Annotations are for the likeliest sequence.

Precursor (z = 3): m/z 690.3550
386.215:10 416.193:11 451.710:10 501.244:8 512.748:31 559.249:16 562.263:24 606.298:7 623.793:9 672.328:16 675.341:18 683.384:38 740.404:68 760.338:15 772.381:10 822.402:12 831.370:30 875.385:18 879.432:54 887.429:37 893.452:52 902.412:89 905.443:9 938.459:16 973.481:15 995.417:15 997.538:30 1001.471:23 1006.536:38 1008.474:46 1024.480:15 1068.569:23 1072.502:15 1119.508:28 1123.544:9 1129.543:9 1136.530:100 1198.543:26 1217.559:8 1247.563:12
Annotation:
ion	m/z
y3 +PNR	386.215
y6 +PTV	683.384
y7 +G	740.404
y10 +GSL	997.538
y11 +A	1068.569
b6	760.338
b7 +A	831.370
b7++	416.193
b8 +A	902.412
b8++	451.710
b9 +V	1001.471
b9++	501.244
b10 +A	1072.502
b11 +G	1129.543
b12-H2O	1198.543
a9	973.481
Candidate: RPNDYNAAVAGSLGPTVPNR, 0.90
Monoisotopic mass: 2068.0450 Da
Share of listed intensity explained: 41%
Backbone bonds with an ion: 9 of 19
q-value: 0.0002
Protein match: Splicing factor U2af large subunit (PPAR00522_LOCUS7038, A0A7S0USS5)
Position in protein: 242-261
Observed mass: 2068.043 Da
Order taken from the database: R1-N6, S12-L13, P15-V17, P18-R20
Apparently also in the isolation window: LQQEGFLSEGNR (2+), giving y6 675.341, y8 879.432, y9 1008.474, y10 1136.530

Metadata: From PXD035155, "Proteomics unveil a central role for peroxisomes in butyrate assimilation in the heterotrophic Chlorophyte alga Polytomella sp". The sample derives from Polytomella sp. SAG 198.80. Cleaved with trypsin. Tandem mass spectra were obtained on Q Exactive HF.